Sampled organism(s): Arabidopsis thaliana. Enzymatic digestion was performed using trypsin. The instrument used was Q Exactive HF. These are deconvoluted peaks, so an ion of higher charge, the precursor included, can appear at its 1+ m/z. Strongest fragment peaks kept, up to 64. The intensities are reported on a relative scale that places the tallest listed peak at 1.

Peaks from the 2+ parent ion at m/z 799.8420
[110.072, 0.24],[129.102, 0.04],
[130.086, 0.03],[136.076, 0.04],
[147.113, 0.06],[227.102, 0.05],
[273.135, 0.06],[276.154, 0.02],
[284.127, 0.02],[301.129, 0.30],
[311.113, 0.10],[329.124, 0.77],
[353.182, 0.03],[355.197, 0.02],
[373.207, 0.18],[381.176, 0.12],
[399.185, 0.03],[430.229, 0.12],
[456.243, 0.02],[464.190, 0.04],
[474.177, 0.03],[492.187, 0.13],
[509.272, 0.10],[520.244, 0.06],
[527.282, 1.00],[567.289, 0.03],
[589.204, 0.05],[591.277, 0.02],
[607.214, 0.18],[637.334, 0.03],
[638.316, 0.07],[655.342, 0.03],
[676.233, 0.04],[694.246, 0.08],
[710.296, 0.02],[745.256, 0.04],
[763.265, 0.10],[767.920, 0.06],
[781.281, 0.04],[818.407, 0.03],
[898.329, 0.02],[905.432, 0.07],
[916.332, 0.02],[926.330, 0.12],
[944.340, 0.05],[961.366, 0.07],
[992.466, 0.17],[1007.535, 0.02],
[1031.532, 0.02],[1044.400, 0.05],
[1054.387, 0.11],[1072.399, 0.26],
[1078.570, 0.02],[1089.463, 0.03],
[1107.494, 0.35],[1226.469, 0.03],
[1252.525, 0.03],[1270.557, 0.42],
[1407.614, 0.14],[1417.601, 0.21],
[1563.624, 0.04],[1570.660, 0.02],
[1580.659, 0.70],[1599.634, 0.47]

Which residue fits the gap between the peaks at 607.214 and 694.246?
Gap of 87.032 observed, consistent with residue mass 87.032 for serine (S).

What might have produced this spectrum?
[Formyl]-YHYDSSYQPGPEK (good)

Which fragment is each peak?
147.113 y1; 276.154 y2; 373.207 y3; 430.229 y4; 527.282 y5; 655.342 y6; 818.407 y7; 905.432 y8; 992.466 y9; 1107.494 y10; 1270.557 y11; 1407.614 y12; 329.124 b2; 492.187 b3; 607.214 b4; 694.246 b5; 781.281 b6; 944.340 b7; 1072.399 b8; 1226.469 b10; 129.102 y1-H2O; 130.086 y1-NH3; 355.197 y3-H2O; 509.272 y5-H2O; 637.334 y6-H2O; 638.316 y6-NH3; 311.113 b2-H2O; 474.177 b3-H2O; 589.204 b4-H2O; 676.233 b5-H2O; 763.265 b6-H2O; 926.330 b7-H2O; 1054.387 b8-H2O; 301.129 a2; 464.190 a3; 1044.400 a8; 227.102 internal-PE; 381.176 internal-PGPE; 110.072 imm H; 136.076 imm Y

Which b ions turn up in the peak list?
b2, b3, b4, b5, b6, b7, b8 and b10.

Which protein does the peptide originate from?
Protein HOMOLOG OF MAMMALIAN LYST-INTERACTING PROTEIN 5 (LIP5, Q9SZ15), residues 366 to 378 (other genes whose proteins hold it: 2).